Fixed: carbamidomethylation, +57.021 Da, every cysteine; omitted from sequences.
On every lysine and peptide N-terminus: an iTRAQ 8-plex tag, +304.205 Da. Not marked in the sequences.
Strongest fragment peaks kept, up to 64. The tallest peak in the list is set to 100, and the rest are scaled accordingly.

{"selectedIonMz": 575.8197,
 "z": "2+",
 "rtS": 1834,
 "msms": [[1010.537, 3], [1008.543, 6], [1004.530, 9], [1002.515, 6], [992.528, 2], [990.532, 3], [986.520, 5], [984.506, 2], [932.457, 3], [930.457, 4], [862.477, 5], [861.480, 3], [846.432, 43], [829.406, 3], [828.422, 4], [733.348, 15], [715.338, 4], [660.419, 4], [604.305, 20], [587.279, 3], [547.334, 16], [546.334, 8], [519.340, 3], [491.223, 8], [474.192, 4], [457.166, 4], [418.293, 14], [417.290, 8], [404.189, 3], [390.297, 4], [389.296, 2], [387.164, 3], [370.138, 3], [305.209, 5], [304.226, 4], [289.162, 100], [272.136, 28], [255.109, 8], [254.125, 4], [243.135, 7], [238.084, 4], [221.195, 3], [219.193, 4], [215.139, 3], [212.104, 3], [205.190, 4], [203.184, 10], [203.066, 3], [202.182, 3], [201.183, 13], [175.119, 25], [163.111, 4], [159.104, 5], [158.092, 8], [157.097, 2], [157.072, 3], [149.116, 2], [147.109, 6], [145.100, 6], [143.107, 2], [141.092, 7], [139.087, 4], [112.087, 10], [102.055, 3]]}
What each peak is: 175.119: y1 +R, 289.162: y2 +N, 404.189: y3 +D, 491.223: y4 +S, 604.305: y5 +L, 733.348: y6 +E, 418.293: b1 +L, 547.334: b2 +E, 660.419: b3 +L, 862.477: b5 +SD, 158.092: y1-NH3, 272.136: y2-NH3, 387.164: y3-NH3, 474.192: y4-NH3, 587.279: y5-NH3, 715.338: y6-H2O, 390.297: a1, 519.340: a2, 203.066: internal SD, 215.139: internal EL-CO, 243.135: internal EL, 102.055: imm. E, 112.087: imm. R-NH3
Best candidate: LELSDNR (high, 99%)
Modifications: only the fixed ones
Molecular formula: C41[13C]7H83N14[15N]O17
Calculated mass: 1149.6297 Da
Share of listed intensity explained: 56%
Bond coverage: 6 of 6

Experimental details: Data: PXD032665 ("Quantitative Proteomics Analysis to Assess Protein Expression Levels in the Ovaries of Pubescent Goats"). Taxonomy: Capra hircus. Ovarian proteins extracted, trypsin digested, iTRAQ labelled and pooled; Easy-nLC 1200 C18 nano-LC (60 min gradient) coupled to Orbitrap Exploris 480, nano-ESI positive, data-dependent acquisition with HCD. Sample details: strain: Anhui white goat; material: ovary; itraq mix: prepubertal and pubertal ovaries. Digestion enzyme: trypsin.